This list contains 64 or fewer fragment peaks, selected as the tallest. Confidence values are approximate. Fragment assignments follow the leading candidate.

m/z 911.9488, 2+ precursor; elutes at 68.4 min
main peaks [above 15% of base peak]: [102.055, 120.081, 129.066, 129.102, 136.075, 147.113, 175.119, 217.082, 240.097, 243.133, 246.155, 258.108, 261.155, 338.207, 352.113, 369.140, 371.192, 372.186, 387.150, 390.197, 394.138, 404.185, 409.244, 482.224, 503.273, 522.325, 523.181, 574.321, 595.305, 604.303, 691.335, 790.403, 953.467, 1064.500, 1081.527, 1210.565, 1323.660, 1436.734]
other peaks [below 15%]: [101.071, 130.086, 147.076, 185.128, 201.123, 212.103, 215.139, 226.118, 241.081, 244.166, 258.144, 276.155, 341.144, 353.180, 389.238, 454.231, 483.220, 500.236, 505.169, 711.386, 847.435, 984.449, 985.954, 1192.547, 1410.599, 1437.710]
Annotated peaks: b2-H2O at 240.097, b3-H2O at 369.140, y6 at 691.335, y10 at 1210.565, y9 at 1081.527, y1 at 175.119, y8 at 953.467, y7 at 790.403, y11 at 1323.660, b4-H2O at 482.224, b3 at 387.150, b2 at 258.108, internal-EL at 243.133, imm(Y) at 136.075, y3 at 404.185, a1 at 102.055, y5 at 604.303, y12 at 1436.734, y9-NH3 at 1064.500, internal-QEL at 371.192, b5-H2O at 595.305, internal-TV at 201.123, b4 at 500.236, b2-NH3 at 241.081, internal-EL-CO at 215.139, y10-H2O at 1192.547, imm(Q) at 101.071, internal-QEL-H2O at 353.180
Best candidate: EQELLEQYVSTVNDR (almost certain)
Mods: none | Precursor error: +4.7 ppm | Matched intensity: 61% | Backbone bonds with an ion: 11 of 14 | From protein: MICAL-like protein 2 (MICALL2, Q8IY33) | Position in protein: 837-851 | Stretches of unproven order: E1-Q2, T11-V12, N13-D14

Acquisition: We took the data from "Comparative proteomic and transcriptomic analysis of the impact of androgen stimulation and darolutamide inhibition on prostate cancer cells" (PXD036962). Organism(s): Homo sapiens. Enzyme: trypsin. Spectra were acquired by HCD fragmentation; the instrument was Q Exactive Plus.